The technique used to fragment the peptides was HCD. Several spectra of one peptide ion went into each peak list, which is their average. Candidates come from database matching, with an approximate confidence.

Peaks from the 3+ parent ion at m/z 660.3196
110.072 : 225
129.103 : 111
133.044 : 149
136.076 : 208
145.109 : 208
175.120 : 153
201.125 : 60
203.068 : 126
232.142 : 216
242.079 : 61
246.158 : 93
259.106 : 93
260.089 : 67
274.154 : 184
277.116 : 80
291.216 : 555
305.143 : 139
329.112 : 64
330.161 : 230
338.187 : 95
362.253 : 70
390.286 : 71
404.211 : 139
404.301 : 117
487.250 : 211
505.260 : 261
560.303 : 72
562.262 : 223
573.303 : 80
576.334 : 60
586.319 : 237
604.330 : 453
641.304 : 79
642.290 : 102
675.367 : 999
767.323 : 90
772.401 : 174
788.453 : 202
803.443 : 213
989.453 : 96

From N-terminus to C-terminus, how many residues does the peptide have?
Number of residues: 17.

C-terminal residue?
Residue: arginine (R).

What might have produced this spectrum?
(itraq4)-C(cam)VTVAISDGC(cam)LPSNEGR
Confidence: 0.99

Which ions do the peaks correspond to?
C(cam) immonium (133.044) | tag ion (145.109) | y1 (175.120) | VT internal (201.125) | SD internal (203.068) | y2 (232.142) | SDG-H2O internal (242.079) | SDG internal (260.089) | b1 (305.143) | y6(2+) (330.161) | b2 (404.211) | b3-H2O (487.250) | b3 (505.260) | y5 (562.262) | a4 (576.334) | b4-H2O (586.319) | b4 (604.330) | y6-H2O (641.304) | y6-NH3 (642.290) | b5 (675.367) | y7 (772.401) | b6 (788.453) | y9 (989.453)

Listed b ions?
b1, b2, b3, b4, b5 and b6.

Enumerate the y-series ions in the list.
y1, y2, y5, y6, y7 and y9.